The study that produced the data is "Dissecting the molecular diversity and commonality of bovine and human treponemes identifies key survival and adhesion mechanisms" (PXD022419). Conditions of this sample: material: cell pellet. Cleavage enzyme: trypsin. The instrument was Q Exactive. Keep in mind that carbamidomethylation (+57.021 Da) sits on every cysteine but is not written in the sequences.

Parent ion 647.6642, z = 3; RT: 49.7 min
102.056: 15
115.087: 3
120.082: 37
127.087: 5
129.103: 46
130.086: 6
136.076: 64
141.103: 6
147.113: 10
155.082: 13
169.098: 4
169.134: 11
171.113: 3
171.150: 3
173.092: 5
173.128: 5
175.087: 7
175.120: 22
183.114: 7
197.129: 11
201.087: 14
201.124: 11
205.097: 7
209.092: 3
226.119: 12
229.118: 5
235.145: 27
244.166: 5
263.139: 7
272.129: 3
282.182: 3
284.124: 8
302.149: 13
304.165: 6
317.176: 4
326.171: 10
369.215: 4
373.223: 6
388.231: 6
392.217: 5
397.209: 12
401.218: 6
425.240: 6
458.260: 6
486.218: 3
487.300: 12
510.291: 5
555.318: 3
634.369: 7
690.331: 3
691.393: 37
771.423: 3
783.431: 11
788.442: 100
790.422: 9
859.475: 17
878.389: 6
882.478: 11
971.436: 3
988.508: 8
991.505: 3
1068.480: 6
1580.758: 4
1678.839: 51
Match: YVVTVNGERYEVEVER [0.90]
Chemical formula: C85H133N23O29; Theoretical neutral mass: 1939.9640 Da; Explained intensity: 25%; Backbone bonds with an ion: 4 of 15; Protein match: Biotin/lipoyl-binding protein (gcdC, A0A0B7GRN3); Residues: 3-18
Assignments:
* 175.120 = y(1)
* 304.165 = y(2)
* 690.331 = y(11)^2
* 1678.839 = y(14)
* 263.139 = b(2)
* 235.145 = a(2)
* 102.056 = imm. E
* 136.076 = imm. Y
Likely interfering peptide: LDKTPVEVAEAPGFVVNR/3 at m/z 647.69, with b(2) 229.118, y(3) 388.231, b(4) 458.260, y(4) 487.300, b(5) 555.318, y(5) 634.369, y(6) 691.393, b(7) 783.431, y(7) 788.442, y(8) 859.475